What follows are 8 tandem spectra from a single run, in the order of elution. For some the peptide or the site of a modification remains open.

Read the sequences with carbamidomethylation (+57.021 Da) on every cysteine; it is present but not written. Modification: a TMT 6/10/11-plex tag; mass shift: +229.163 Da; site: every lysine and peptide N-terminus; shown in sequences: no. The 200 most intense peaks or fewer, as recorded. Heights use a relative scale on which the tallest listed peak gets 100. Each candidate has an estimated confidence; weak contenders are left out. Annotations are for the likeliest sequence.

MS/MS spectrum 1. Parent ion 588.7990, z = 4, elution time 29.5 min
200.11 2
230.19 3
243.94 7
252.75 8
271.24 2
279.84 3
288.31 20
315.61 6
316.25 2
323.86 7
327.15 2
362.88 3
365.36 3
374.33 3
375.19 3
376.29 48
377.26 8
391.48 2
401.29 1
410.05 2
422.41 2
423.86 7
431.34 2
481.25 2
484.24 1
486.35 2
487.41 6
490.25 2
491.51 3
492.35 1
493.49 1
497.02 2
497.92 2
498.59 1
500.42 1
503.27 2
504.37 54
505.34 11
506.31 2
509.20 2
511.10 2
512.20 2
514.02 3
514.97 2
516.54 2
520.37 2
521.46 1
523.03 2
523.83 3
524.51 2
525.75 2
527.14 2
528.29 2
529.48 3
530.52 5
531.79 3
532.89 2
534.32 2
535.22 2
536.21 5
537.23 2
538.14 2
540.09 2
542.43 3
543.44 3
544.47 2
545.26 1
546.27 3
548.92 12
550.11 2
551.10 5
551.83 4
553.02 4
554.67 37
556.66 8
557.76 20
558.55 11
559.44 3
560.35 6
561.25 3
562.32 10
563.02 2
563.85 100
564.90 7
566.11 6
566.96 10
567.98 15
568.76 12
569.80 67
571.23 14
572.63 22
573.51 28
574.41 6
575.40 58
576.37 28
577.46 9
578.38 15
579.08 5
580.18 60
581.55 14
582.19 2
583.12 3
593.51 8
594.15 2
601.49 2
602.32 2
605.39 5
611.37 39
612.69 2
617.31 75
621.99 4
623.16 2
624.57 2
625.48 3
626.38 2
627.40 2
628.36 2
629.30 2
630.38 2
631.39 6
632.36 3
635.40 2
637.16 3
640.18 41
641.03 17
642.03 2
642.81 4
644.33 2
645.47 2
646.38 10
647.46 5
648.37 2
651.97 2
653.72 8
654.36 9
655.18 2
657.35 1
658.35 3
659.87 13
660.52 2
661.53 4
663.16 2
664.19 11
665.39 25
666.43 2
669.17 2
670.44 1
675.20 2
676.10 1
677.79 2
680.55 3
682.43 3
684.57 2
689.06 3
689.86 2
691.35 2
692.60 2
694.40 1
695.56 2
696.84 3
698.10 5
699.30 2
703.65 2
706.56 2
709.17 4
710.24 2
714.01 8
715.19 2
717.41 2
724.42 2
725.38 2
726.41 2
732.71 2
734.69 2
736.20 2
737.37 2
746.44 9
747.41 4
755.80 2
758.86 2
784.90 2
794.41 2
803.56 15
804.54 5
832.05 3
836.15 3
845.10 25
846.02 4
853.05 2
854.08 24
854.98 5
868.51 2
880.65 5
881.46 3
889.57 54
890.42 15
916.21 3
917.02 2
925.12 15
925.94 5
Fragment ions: y1 376.29; y2 504.37; y2++ 252.75; y3 575.40; y3++ 288.31; y4 646.38; y10++ 654.36; b3 630.38; b8++ 566.96; b9++ 640.18; b11++ 746.44; b12++ 803.56; b13++ 854.08; b14++ 889.57; b15++ 925.12; b8-H2O++ 557.76; b13-H2O++ 845.10; y1 isotope 377.26; y2 isotope 505.34; y3 isotope 576.37; y4 isotope 647.46
Suggested sequence: ERN[Deamidated]TDQASM[Oxidation]PDNTAAQK (probable); else ERNTDQ[Deamidated]ASM[Oxidation]PDNTAAQK (unlikely)
Too few site-determining ions to place the modification firmly.
Chemical formula: C89[13C]8H160N26[15N]2O37S
Intensity explained: 31%
Backbone bonds with an ion: 10 of 16
Residues whose order the peaks leave open: E1-N3, T4-A7, P10-D11

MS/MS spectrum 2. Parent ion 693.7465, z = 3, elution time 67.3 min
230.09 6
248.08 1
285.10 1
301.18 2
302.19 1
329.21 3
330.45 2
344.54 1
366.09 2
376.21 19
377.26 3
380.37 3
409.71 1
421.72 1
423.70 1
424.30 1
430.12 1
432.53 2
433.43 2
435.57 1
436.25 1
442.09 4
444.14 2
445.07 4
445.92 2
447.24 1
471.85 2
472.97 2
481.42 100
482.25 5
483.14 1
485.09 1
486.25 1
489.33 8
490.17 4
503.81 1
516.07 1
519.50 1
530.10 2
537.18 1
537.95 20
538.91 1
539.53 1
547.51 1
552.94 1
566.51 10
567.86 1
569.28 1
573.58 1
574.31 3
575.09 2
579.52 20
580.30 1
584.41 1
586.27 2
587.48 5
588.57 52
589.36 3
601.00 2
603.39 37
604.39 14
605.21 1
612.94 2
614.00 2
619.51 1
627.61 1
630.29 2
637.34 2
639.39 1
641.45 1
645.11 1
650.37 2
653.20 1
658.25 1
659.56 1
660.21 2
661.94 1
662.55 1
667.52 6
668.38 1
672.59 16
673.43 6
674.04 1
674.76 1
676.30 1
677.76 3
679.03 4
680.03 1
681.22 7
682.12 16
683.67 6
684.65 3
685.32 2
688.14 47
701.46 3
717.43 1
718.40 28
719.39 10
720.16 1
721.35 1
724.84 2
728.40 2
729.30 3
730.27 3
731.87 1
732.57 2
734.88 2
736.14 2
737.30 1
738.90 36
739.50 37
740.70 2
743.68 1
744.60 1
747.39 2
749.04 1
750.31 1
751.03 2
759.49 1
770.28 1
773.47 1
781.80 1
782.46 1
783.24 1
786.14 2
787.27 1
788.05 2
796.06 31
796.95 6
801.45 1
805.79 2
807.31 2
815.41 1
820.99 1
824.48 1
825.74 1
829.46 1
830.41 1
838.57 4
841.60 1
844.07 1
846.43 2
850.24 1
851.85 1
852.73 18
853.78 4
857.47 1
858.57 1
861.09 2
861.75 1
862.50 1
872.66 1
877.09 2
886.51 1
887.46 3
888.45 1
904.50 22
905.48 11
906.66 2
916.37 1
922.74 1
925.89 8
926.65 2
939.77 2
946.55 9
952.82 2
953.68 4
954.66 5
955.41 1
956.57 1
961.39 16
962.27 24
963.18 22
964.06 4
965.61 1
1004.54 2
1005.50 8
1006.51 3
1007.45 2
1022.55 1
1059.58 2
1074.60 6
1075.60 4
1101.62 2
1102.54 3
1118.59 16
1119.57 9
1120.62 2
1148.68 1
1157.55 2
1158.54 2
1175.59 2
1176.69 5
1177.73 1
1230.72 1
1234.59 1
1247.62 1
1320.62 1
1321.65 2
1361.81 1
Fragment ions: none made
Suggested sequence: no confident match

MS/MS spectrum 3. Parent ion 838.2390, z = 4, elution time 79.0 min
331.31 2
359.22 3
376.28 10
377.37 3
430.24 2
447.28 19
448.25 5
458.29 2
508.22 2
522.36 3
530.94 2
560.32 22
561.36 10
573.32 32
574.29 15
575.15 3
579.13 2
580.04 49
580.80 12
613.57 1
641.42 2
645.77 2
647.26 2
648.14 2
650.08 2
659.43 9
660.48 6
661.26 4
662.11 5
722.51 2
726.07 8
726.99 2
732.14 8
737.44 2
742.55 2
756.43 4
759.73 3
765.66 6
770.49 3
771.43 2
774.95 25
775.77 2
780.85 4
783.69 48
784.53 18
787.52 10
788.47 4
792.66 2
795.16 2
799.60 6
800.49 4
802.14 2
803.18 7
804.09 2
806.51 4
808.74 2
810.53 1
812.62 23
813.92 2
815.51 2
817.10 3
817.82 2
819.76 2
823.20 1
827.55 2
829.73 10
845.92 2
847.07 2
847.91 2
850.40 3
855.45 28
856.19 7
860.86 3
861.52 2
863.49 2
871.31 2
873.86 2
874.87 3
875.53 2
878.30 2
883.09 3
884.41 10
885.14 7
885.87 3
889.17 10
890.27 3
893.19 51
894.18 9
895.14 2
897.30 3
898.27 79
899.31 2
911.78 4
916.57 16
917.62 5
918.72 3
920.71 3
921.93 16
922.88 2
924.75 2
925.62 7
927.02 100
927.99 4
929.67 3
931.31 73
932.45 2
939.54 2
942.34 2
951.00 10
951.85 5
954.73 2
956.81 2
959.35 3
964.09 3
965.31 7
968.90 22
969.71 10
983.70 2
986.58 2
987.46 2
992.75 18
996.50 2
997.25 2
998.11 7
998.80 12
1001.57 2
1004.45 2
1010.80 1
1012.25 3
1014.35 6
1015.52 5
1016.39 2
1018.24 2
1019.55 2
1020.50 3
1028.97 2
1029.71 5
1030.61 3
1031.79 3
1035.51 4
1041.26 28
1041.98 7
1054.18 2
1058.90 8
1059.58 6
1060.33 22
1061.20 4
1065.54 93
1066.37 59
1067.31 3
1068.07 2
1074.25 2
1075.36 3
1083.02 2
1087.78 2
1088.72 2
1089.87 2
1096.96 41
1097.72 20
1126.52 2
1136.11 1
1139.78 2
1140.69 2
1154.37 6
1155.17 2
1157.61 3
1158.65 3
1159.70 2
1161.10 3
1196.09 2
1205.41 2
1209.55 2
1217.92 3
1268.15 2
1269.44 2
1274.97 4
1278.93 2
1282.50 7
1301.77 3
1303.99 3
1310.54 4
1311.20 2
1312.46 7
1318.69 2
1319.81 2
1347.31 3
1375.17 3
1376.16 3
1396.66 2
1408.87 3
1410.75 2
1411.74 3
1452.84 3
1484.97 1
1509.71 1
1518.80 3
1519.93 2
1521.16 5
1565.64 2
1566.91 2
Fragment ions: none made
Suggested sequence: not identified

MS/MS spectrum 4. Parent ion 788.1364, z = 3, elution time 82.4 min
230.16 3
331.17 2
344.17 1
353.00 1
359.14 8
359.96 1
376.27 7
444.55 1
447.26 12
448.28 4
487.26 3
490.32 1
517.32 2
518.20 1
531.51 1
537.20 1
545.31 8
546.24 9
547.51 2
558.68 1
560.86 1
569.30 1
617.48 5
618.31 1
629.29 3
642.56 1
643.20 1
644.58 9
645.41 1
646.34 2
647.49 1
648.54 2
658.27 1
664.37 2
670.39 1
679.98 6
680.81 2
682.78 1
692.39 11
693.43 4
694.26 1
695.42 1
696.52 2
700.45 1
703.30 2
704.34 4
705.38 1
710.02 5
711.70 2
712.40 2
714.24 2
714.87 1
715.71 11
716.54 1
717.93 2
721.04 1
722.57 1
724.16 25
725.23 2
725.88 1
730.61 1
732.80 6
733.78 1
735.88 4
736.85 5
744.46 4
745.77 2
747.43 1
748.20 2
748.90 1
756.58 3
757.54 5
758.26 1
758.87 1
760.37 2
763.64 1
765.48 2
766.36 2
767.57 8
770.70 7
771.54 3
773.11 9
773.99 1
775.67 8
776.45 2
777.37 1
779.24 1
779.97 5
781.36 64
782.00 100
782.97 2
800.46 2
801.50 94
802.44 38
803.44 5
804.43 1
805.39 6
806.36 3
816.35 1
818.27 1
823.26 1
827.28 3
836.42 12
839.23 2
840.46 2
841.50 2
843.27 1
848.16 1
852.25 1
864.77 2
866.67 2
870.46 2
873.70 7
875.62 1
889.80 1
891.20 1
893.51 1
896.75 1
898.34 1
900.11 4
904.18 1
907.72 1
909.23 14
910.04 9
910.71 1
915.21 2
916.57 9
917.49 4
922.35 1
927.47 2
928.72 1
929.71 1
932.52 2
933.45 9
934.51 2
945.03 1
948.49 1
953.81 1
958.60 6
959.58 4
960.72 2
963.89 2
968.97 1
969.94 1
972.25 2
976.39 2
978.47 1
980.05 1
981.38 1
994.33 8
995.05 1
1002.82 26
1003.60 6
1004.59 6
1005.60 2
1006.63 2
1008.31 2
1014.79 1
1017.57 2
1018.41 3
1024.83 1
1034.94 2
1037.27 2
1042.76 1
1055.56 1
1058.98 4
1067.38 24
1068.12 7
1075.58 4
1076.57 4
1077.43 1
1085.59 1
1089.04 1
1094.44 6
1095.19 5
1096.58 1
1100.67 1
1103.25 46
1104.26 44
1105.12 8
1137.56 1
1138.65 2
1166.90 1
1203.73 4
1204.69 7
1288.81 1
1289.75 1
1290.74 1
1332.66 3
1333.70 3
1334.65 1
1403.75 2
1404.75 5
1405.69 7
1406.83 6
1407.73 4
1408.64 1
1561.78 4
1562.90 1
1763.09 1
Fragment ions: none made
Suggested sequence: no reliable match

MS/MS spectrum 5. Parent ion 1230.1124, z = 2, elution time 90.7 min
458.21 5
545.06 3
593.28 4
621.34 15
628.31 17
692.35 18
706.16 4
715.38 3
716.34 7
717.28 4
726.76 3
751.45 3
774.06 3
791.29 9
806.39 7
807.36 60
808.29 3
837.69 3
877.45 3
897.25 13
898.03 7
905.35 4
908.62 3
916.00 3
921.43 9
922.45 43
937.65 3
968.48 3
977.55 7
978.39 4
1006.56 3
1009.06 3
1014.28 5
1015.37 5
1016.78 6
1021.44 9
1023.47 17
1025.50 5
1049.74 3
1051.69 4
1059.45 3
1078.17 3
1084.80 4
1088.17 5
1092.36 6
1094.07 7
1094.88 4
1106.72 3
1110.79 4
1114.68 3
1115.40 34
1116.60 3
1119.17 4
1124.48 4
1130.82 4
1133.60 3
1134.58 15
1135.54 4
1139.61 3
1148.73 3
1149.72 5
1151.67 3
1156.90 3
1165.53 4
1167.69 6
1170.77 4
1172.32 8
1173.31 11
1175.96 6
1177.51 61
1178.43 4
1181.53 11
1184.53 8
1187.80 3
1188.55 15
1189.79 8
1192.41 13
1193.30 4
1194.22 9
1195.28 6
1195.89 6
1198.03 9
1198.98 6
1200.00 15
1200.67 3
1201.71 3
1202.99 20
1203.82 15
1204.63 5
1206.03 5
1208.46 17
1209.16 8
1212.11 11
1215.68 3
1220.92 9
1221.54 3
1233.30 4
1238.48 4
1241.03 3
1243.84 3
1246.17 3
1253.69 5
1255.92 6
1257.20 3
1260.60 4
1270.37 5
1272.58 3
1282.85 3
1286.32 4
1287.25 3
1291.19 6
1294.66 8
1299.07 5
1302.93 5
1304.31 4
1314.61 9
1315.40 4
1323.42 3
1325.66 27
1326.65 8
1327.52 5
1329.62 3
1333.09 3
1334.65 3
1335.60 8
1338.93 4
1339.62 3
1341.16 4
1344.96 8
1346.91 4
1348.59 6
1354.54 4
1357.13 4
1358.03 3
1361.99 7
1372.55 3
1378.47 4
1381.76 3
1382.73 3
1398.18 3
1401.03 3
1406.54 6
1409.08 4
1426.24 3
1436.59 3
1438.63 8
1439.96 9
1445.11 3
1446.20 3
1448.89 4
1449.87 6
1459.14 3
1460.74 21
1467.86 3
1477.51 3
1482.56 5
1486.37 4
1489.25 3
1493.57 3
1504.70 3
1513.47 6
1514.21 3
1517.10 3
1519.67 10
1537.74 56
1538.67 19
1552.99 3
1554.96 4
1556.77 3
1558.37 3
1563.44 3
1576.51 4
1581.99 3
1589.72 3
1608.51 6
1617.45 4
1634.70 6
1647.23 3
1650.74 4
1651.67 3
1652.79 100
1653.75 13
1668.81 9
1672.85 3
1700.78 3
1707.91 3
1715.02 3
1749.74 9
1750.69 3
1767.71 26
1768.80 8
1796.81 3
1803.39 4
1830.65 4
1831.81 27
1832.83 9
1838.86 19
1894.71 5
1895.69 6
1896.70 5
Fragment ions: y6 628.31; y7 791.29; y9 1023.47; y10 1124.48; y11 1181.53; y13 1325.66; y14 1438.63; y15 1537.74; y16 1652.79; y17 1767.71; y18 1838.86; b2 458.21; b3 621.34; b4 692.35; b5 807.36; b7 1021.44; b8 1134.58; b11 1335.60; b14 1668.81; b15 1831.81; y17-H2O 1749.74; b10-H2O 1260.60; b14-H2O 1650.74; y8 or b6 922.45; b13-H2O or y15-H2O 1519.67; precursor-H2O++ 1220.92; b5 isotope 808.29; b8 isotope 1135.54; y13 isotope 1326.65; y15 isotope 1538.67; y16 isotope 1653.75; y17 isotope 1768.80; b15 isotope 1832.83
Suggested sequence: DLYAN[Deamidated]N[Deamidated]VLSGGTTMYPGIADR (probable)
Chemical formula: C104[13C]4H168N25[15N]O37S
Intensity explained: 40%
Backbone bonds with an ion: 12 of 20
Residues whose order the peaks leave open: D1-L2, S9-G10, T13-M14, P16-R21

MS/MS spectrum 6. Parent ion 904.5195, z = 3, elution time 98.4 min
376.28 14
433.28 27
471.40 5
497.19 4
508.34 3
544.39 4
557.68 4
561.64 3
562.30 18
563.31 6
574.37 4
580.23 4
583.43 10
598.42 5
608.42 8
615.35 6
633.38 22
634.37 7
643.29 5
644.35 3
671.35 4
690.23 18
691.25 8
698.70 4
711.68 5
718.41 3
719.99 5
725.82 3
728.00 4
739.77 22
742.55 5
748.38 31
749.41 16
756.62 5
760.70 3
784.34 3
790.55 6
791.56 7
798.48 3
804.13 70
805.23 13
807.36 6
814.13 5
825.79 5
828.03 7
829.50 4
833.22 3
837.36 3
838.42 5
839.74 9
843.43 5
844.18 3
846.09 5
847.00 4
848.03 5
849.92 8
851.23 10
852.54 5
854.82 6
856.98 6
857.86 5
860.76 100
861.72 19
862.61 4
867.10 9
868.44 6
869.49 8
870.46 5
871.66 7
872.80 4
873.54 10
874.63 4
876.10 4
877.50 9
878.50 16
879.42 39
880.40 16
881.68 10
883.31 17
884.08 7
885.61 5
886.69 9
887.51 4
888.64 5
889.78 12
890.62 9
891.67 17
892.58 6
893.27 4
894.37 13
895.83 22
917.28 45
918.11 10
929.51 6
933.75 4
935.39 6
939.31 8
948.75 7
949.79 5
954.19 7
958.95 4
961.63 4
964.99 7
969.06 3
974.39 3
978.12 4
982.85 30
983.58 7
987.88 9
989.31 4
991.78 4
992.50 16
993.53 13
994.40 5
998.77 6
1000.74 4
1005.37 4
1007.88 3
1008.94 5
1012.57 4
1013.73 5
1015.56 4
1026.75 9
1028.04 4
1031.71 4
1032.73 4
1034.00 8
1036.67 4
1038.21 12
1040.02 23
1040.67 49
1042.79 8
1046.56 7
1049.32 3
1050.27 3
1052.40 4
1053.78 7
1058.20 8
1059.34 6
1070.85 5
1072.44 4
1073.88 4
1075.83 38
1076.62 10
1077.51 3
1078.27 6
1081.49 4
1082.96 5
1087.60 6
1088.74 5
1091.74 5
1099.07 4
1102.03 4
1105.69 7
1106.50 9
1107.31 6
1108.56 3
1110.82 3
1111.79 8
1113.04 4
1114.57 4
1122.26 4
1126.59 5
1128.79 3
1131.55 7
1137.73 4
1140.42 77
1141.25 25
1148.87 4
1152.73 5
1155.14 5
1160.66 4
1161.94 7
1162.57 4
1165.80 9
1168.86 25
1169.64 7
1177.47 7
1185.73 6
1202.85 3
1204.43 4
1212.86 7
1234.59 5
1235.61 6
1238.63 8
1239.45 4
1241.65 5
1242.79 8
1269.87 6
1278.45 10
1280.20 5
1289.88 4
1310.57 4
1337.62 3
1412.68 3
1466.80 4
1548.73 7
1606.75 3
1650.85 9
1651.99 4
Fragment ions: y1 376.28; y2 433.28; y3 562.30; y4 633.38; y5 748.38; y6 879.42; y7 992.50; y8 1105.69; y9 1234.59; b3 829.50; b4 886.69; b5 1015.56; b6 1114.57; b7++ 608.42; b8++ 690.23; b10++ 804.13; b11++ 860.76; b12++ 917.28; b14++ 1040.02; b15++ 1075.83; b16++ 1140.42; b17++ 1168.86; b4-NH3 869.49; b9++ or y11-H2O++ 739.77; y3 isotope 563.31; y4 isotope 634.37; y5 isotope 749.41; b4-NH3 isotope 870.46; y6 isotope 880.40; b4 isotope 887.51; y7 isotope 993.53
Suggested sequence: E[Methyl]KVGEVTYVELLMDAEGK (likely); else EKVGE[Methyl]VTYVELLMDAEGK (unlikely)
Too few site-determining ions to place the modification firmly.

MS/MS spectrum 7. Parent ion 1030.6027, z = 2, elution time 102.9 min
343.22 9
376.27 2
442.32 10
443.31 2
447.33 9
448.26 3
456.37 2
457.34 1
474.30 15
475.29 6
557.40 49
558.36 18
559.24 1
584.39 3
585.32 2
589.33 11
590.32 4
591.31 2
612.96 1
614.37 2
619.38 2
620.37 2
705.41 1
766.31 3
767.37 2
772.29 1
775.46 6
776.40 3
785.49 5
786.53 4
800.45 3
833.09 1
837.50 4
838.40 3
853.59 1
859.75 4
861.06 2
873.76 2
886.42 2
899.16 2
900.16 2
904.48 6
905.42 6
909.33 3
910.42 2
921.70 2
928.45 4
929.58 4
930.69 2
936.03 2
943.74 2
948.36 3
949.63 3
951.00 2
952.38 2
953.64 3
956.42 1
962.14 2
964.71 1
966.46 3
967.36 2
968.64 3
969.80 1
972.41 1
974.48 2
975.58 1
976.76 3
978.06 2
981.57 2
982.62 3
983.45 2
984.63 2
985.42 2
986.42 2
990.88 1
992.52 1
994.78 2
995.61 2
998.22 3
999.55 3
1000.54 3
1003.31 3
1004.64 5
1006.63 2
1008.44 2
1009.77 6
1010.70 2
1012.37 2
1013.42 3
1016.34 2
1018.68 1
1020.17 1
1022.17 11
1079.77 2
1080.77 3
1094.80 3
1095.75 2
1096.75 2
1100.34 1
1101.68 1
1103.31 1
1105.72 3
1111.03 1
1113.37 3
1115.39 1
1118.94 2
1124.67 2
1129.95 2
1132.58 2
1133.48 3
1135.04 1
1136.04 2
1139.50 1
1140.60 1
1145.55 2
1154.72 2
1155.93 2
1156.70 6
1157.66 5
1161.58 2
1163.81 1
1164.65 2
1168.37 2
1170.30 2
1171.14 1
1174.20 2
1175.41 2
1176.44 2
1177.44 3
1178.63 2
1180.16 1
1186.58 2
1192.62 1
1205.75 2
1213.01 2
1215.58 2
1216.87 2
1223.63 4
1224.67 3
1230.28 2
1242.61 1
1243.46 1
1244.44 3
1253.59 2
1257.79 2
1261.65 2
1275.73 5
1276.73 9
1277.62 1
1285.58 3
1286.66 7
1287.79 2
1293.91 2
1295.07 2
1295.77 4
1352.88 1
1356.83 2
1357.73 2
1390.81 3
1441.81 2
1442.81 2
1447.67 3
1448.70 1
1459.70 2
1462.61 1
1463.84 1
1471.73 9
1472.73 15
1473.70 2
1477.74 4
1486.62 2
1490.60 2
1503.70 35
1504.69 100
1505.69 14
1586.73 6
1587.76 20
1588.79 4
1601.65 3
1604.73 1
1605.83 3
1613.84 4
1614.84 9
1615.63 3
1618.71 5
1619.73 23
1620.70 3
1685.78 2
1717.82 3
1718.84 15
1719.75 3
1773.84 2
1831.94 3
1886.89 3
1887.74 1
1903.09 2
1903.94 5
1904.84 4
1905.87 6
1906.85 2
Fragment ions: y2 447.33; y5 766.31; y6 837.50; y7 966.46; y10 1275.73; y14 1717.82; b1 343.22; b2 456.37; b3 584.39; b5 785.49; b7 981.57; b8 1094.80; b9 1223.63; b13 1613.84; y13-NH3 1587.76; b9-H2O 1205.75; b10-H2O 1276.73; y2 isotope 448.26; y6 isotope 838.40; y7 isotope 967.36; b8 isotope 1095.75; b9 isotope 1224.67; b10-H2O isotope 1277.62; y13-NH3 isotope 1588.79
Suggested sequence: LLQSNPVLEAFGN[Deamidated]AK (likely)

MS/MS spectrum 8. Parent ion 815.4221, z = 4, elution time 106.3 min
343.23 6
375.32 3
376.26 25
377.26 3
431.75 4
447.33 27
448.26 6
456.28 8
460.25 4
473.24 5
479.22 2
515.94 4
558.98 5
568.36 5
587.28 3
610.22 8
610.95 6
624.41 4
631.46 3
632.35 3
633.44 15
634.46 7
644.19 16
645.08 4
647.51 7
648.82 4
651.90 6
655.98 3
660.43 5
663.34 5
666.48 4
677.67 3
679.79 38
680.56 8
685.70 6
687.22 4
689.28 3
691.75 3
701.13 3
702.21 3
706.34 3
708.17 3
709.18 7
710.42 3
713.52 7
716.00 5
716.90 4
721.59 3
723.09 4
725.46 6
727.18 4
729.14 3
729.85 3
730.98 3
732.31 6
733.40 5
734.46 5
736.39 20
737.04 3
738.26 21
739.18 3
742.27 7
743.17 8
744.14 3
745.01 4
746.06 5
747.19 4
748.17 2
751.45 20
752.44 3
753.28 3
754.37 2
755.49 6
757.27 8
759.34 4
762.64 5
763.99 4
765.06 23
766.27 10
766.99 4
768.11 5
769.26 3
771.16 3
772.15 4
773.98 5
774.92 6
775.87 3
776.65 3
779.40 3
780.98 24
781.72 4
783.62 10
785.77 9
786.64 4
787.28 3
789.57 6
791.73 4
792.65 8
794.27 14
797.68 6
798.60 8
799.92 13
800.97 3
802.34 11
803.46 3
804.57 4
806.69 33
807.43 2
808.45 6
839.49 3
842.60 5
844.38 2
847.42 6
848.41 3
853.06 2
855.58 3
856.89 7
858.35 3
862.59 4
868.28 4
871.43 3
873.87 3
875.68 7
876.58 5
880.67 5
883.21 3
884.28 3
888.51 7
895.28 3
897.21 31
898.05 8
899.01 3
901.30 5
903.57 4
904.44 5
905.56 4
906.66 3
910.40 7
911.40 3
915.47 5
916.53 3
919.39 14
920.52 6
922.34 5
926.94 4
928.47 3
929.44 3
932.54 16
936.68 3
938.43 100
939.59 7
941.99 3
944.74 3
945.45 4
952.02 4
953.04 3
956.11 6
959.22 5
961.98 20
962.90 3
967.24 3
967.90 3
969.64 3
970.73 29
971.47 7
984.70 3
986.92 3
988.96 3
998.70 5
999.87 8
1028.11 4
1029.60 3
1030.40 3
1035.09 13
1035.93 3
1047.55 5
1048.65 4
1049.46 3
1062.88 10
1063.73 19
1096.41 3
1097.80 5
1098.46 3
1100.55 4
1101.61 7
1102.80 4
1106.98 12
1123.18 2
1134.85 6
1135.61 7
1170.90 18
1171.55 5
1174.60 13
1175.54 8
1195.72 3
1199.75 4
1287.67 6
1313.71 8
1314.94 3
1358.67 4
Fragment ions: y1 376.26; y2 447.33; y3 633.44; y6 919.39; y8 1047.55; y13++ 783.62; b14++ 897.21; b15++ 970.73; b17++ 1062.88; b18++ 1106.98; b20++ 1170.90; b23++ 1313.71; b15-NH3++ or b15-H2O++ 961.98; y1 isotope 377.26; y2 isotope 448.26; y3 isotope 634.46; y6 isotope 920.52; y8 isotope 1048.65
Suggested sequence: SGPFGQIFRPDN[Deamidated]FVFGQSGAGN[Deamidated]NWAK (unlikely); else SGPFGQIFRPDN[Deamidated]FVFGQSGAGNN[Deamidated]WAK (unlikely); else SGPFGQ[Deamidated]IFRPDNFVFGQSGAGN[Deamidated]NWAK (unlikely); else SGPFGQ[Deamidated]IFRPDNFVFGQSGAGNN[Deamidated]WAK (unlikely)
Too few site-determining ions to place the modification firmly.

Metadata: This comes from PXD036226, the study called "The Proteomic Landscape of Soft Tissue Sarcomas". In terms of species, the sample is from Homo sapiens. Proteomic profiling of formalin-fixed paraffin-embedded tumour specimens from 321 soft tissue sarcoma patients across 11 histological subtypes, to find molecular subgroups and prognostic signatures. Samples were multiplexed with TMT 11-plex alongside a pooled reference channel and fractionated, so each run holds a mix of patients. FFPE deparaffinisation, heat lysis, FASP trypsin digestion, TMT 11-plex labelling with pooled reference (131C), high-pH reversed-phase fractionation into 10 fractions, nanoLC on C18 50 cm, Orbitrap Fusion Lumos SPS-MS3. The digesting enzyme was trypsin. Mass spectrometer: Orbitrap Fusion Lumos. Fragmentation method: CID. MS2 resolution: low (0.5 m/z tolerance).